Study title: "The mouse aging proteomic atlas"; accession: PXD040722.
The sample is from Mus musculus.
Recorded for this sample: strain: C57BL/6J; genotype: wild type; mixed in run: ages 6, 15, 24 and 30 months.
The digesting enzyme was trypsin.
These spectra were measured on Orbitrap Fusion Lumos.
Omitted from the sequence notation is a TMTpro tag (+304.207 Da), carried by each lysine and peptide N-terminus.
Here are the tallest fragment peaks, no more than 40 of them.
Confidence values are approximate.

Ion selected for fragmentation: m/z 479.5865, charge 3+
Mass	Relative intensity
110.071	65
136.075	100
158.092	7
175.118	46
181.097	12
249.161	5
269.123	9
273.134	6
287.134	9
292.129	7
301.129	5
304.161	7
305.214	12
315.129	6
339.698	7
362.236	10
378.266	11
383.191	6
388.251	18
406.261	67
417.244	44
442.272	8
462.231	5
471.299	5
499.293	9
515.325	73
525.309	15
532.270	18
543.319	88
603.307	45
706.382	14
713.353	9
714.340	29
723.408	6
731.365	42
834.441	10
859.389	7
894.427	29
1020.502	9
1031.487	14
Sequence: THYQADIER - very high, 99%
Mass error: -0.3 ppm
Matched intensity: 88%
Backbone bonds with an ion: 8 of 8
Protein: Fatty acid CoA ligase Acsl3 (Acsl3, Q9CZW4)
Species: Mus musculus
Precursor neutral mass: 1435.738 Da
Order taken from the database: none
Fragment matches: 175.118 y1; 304.161 y2; 417.244 y3; 532.270 y4; 603.307 y5; 731.365 y6; 894.427 y7; 1031.487 y8; 406.261 b1; 543.319 b2; 706.382 b3; 834.441 b4; 1020.502 b6; 158.092 y1-NH3; 287.134 y2-NH3; 713.353 y6-H2O; 714.340 y6-NH3; 525.309 b2-H2O; 378.266 a1; 515.325 a2; 273.134 HY-CO internal; 292.129 YQ internal; 301.129 HY internal; 315.129 QAD internal; 110.071 immonium H; 136.075 immonium Y; 305.214 intact tag